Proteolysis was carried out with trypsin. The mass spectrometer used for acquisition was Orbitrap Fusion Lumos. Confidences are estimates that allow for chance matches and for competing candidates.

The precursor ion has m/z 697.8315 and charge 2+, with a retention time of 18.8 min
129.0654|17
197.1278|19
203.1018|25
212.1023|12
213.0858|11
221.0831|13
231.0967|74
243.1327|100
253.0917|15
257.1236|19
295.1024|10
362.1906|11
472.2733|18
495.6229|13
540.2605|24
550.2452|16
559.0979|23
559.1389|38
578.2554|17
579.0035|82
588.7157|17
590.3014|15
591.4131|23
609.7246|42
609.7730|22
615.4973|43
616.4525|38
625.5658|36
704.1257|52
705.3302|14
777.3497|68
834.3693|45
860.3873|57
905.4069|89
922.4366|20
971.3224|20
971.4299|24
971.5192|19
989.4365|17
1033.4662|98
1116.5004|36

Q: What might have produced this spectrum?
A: GAQPVHDEAQTEL, firm

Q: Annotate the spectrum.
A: y2-18 243.1327, b10 1033.4662, b9 905.4069, b8 834.3693, b11-18 1116.5004, b3 257.1236, int. PVHDE 578.2554, b2 129.0654, b6 590.3014, b7 705.3302, y3 362.1906

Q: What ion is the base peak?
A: The ion at m/z 243.1327 is y2-18, corresponding to the last 2 residues (EL), charge 1+ after loss of water.

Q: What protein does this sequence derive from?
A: Uncharacterized protein (SS50377_15184, V6LKK9), residues 368 to 380.

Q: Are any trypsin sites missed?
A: Zero missed sites.

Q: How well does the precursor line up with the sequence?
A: Expected m/z 697.8310; deviation +0.8 ppm.